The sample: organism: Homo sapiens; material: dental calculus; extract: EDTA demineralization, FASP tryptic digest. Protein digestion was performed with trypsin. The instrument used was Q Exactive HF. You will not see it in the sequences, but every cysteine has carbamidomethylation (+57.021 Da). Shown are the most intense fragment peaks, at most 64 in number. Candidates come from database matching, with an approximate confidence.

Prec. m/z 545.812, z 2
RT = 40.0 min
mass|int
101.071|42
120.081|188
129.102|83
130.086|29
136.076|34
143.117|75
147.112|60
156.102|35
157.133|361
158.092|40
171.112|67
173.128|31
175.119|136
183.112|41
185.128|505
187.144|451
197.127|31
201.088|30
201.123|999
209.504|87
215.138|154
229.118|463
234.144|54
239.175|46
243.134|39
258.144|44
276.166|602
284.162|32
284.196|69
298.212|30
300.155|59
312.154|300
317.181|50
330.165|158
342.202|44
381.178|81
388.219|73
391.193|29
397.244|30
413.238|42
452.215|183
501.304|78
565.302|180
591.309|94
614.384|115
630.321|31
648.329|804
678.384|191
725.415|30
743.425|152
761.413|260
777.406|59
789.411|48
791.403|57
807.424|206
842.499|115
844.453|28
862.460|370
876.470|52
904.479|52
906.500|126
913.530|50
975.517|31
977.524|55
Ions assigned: b2 (185.128), a2 (157.133), y7 (807.424), y6 (678.384), y4 (452.215), y5 (565.302), y7-CH4SO (743.425), y8 (906.500), y8-CH4SO (842.499), y6-CH4SO (614.384), y1-H2O (129.102), y3 (381.178), y5-CH4SO (501.304), y4-CH4SO (388.219), b3 (284.196), y1 (147.112), int AVE (300.155), y9 (977.524), y2 (234.144), y9-CH4SO (913.530), y3-CH4SO (317.181), y7-H2O (789.411), int VEL (342.202), b4 (413.238), int LLA (298.212), y1-NH3 (130.086)
Ranked matches: {"IAVELLAM[+15.9949]SK": 0.99}
Theoretical neutral mass: 1089.6104 Da
Explained intensity: 33%
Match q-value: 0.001
Stretches of unproven order: none